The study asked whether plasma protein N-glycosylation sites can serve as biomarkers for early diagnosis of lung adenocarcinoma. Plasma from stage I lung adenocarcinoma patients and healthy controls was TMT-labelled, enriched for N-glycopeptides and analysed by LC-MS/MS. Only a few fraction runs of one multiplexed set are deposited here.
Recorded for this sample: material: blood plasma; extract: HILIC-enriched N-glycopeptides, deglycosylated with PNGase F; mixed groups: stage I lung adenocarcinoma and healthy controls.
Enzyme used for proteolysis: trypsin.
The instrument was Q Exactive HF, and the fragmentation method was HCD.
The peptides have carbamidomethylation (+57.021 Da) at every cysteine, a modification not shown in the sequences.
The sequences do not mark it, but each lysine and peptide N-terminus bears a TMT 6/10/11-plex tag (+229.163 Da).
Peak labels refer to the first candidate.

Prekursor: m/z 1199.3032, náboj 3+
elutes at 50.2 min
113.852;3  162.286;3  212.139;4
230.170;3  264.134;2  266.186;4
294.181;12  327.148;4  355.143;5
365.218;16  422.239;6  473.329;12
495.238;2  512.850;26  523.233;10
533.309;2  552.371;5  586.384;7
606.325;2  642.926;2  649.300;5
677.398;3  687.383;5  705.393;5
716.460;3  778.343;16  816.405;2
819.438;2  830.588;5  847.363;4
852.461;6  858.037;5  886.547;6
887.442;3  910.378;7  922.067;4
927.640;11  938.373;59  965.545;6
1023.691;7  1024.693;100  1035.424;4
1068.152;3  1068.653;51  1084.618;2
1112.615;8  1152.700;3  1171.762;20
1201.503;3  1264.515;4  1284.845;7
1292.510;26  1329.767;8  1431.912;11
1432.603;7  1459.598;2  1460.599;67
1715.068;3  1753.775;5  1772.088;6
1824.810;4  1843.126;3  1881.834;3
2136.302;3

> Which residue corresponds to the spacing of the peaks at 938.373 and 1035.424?
Gap 97.051: proline (P), residue mass 97.053.

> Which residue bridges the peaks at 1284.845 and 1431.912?
For a gap of 147.067, the match is phenylalanine (F), with residue mass 147.068.

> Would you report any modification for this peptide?
None to report.

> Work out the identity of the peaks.
  473.329 y2 +PK
  830.588 y3 +K
  927.640 y4 +P
  1024.693 y5 +P
  512.850 y5 2+
  1171.762 y6 +F
  586.384 y6 2+
  1284.845 y7 +L
  642.926 y7 2+
  1431.912 y8 +F
  716.460 y8 2+
  1715.068 y11 +PSV
  858.037 y11 2+
  1772.088 y12 +G
  886.547 y12 2+
  1843.126 y13 +A
  922.067 y13 2+
  2136.302 y16 +PPV
  1068.653 y16 2+
  1152.700 y18 2+ +PA
  1329.767 y21 2+ +PPC
  649.300 b3 +CCV
  778.343 b4 +E
  938.373 b5 +C
  1035.424 b6 +P
  1292.510 b8 +PC
  1460.599 b10 +PA
  1753.775 b13 +PPV
  1824.810 b14 +A
  1881.834 b15 +G
  910.378 a5
  1264.515 a8
  1432.603 a10
  294.181 int PPV
  355.143 int CPP
  365.218 int APPV
  422.239 int PPVAG
  523.233 int PPCPA
  533.309 int PAPPVA
  552.371 int PPK
  230.170 cleaved tag

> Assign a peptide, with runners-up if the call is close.
CCVECPPCPAPPVAGPSVFLFPPKPK - high

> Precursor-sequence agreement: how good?
The mass error is +1.3 ppm, as the calculated m/z is 1199.3017.

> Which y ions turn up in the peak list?
y2, y3, y4, y5, y6, y7, y8, y11, y12, y13, y16, y18 and y21.

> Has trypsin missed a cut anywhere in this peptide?
It has none.

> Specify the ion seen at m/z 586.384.
Peak at m/z 586.384, assigned y6 2+: the last 6 residues (FPPKPK), charge 2+.